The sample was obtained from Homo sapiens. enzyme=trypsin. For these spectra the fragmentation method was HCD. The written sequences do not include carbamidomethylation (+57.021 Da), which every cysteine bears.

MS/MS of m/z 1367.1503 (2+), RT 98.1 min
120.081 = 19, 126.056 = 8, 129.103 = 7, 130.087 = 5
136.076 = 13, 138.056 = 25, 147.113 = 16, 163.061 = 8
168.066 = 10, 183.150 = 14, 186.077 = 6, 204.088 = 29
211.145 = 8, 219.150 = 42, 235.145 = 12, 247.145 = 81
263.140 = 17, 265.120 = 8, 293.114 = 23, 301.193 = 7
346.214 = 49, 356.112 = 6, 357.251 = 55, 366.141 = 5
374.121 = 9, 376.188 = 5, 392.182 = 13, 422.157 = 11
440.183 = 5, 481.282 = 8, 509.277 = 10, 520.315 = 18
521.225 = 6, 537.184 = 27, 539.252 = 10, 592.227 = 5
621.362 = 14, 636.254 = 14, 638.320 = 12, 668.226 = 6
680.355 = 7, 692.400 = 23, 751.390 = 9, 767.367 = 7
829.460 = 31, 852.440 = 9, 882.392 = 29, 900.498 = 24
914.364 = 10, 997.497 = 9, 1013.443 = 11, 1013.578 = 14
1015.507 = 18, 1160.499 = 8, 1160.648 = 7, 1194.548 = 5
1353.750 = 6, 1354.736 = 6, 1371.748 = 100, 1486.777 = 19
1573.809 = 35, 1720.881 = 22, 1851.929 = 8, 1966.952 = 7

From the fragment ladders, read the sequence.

A neutral mass of 2732.286 Da follows from the precursor at m/z 1367.1503 with charge 2+.

y series (read from the C-terminus; start 19.018, water plus a proton):
y1 147.113: +128.095 = K
y3 357.251: +210.138 = possibly L/I + P
y4 520.315: +163.064 = Y
y5 621.362: +101.047 = T
y6 692.400: +71.038 = A
y7 829.460: +137.060 = H
y8 900.498: +71.038 = A
y9 1013.578: +113.080 = L/I
y10 1160.648: +147.070 = F
y12 1371.748: +211.100 = possibly N + P
y13 1486.777: +115.029 = D
y14 1573.809: +87.032 = S
y15 1720.881: +147.072 = F
y16 1851.929: +131.048 = M
y17 1966.952: +115.023 = D
From the final y ion to the full peptide (MH+): 766.34 = a stretch that the mass alone does not identify

b ladder from the N-terminus, baseline proton = 1.007:
b2 247.145: +246.138 = possibly F + V
b3 346.214: +99.069 = V
b4 509.277: +163.063 = Y
b5 638.320: +129.043 = E
b6 767.367: +129.047 = E
b7 882.392: +115.025 = D
b8 1013.443: +131.051 = M
b9 1160.499: +147.056 = F

Sequence with mass gaps: [246.138 Da]VYEEDMFSD[211.100 Da]FLAHATY[210.138 Da]K. Leu and Ile weigh the same, so both are written L.

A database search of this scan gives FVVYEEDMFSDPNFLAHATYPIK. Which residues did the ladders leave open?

FV weighs 246.137, for the gap of 246.138.
PN weighs 211.096, for the gap of 211.100.
PI weighs 210.137, for the gap of 210.138.
Its calculated mass is 2732.283 Da, and the precursor gives 2732.286.

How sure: 99%
Fragment annotation: 120.081 immonium F, 129.103 y1-H2O+, 130.087 y1-NH3+, 136.076 immonium Y, 147.113 y1+, 183.150 int. PI-CO, 211.145 int. PI, 219.150 a2+, 235.145 int. VY-CO, 247.145 b2+, 263.140 int. VY, 265.120 int. TY, 293.114 int. YE, 346.214 b3+, 356.112 int. EED-H2O, 357.251 y3+, 374.121 int. EED, 392.182 int. VYE, 422.157 int. YEE, 481.282 a4+, 509.277 b4+, 520.315 y4+, 521.225 int. VYEE, 537.184 int. YEED, 621.362 y5+, 638.320 b5+, 680.355 int. PNFLAH, 692.400 y6+, 767.367 b6+, 829.460 y7+, 882.392 b7+, 900.498 y8+, 1013.443 b8+, 1013.578 y9+, 1160.499 b9+, 1160.648 y10+, 1194.548 y20++, 1353.750 y12-H2O+, 1371.748 y12+, 1486.777 y13+, 1573.809 y14+, 1720.881 y15+, 1851.929 y16+, 1966.952 y17+